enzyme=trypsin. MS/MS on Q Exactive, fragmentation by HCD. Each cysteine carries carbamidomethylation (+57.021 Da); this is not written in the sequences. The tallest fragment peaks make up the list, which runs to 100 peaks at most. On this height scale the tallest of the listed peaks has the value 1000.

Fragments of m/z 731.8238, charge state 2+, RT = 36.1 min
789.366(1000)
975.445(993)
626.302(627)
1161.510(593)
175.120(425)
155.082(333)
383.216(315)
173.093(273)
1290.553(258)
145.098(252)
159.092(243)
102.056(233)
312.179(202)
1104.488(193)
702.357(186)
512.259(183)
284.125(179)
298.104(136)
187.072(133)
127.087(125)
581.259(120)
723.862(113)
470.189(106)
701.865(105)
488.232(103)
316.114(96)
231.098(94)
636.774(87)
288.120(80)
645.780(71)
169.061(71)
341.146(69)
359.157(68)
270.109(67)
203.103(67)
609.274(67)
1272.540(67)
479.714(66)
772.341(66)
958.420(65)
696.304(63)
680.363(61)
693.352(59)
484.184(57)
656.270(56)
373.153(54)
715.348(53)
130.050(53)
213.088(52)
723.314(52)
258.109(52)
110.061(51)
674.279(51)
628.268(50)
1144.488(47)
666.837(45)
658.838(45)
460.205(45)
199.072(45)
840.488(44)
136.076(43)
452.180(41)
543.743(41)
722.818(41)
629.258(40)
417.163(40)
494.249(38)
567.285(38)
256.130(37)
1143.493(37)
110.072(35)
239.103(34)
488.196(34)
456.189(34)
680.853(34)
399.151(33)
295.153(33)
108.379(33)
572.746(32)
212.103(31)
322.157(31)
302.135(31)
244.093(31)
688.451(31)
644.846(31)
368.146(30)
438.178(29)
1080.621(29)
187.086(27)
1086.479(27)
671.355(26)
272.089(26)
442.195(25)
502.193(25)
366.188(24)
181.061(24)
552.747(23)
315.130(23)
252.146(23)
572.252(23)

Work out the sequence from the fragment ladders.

Precursor record: m/z 731.8238 | charge 2+ | neutral mass 1461.633 Da.

y series, read from the C-terminus, beginning at water plus a proton (19.018):
y1 175.120: +156.102 = R
y2 312.179: +137.059 = H
y3 383.216: +71.037 = A
y4 512.259: +129.043 = E
y5 626.302: +114.043 = N
y6 789.366: +163.064 = Y
y7 975.445: +186.079 = W
y8 1104.488: +129.043 = E
y9 1161.510: +57.022 = G
y10 1290.553: +129.043 = E
Subtract the last y ion from the whole peptide (MH+): 172.09 = a gap that could be A + T

With a proton (1.007) as the starting point, the b ladder from the N-terminus reads:
b2 173.093: +172.086 = a gap that could be A + T
b3 302.135: +129.042 = E
b4 359.157: +57.022 = G
b5 488.196: +129.039 = E
b6 674.279: +186.083 = W

Reading, N- to C-terminus: [172.086]EGEWYNEAHR (unresolved stretches are given as masses).

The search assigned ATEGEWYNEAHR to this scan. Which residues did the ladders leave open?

172.086: AT, 172.085 by calculation
The whole peptide comes to 1461.627 Da, against 1461.633 measured.

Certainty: very high
Fragment annotation: [(102.056, "E immonium"), (110.072, "H immonium"), (136.076, "Y immonium"), (145.098, "a2"), (155.082, "b2-H2O"), (159.092, "W immonium"), (169.061, "EG-H2O internal"), (173.093, "b2"), (175.120, "y1"), (187.072, "EG internal"), (203.103, "TE-CO internal"), (213.088, "TE-H2O internal"), (231.098, "TE internal"), (244.093, "NE internal"), (270.109, "TEG-H2O internal"), (284.125, "b3-H2O"), (288.120, "TEG internal"), (295.153, "y2-NH3"), (298.104, "EGE-H2O internal"), (302.135, "b3"), (312.179, "y2"), (315.130, "NEA internal"), (316.114, "EGE internal"), (341.146, "b4-H2O"), (359.157, "b4"), (366.188, "y3-NH3"), (373.153, "GEW internal"), (383.216, "y3"), (417.163, "TEGE internal"), (460.205, "a5"), (470.189, "b5-H2O"), (479.714, "y7-NH3^2+"), (488.196, "b5"), (494.249, "y4-H2O"), (502.193, "EGEW internal"), (512.259, "y4"), (543.743, "y8-H2O^2+"), (552.747, "y8^2+"), (572.252, "y9-H2O^2+"), (572.746, "y9-NH3^2+"), (581.259, "y9^2+"), (609.274, "y5-NH3"), (626.302, "y5"), (636.774, "y10-H2O^2+"), (645.780, "y10^2+"), (656.270, "b6-H2O"), (674.279, "b6"), (696.304, "y11^2+"), (722.818, "parent-H2O^2+"), (723.314, "parent-NH3^2+"), (772.341, "y6-NH3"), (789.366, "y6"), (958.420, "y7-NH3"), (975.445, "y7"), (1086.479, "y8-H2O"), (1104.488, "y8"), (1143.493, "y9-H2O"), (1144.488, "y9-NH3"), (1161.510, "y9"), (1272.540, "y10-H2O"), (1290.553, "y10")]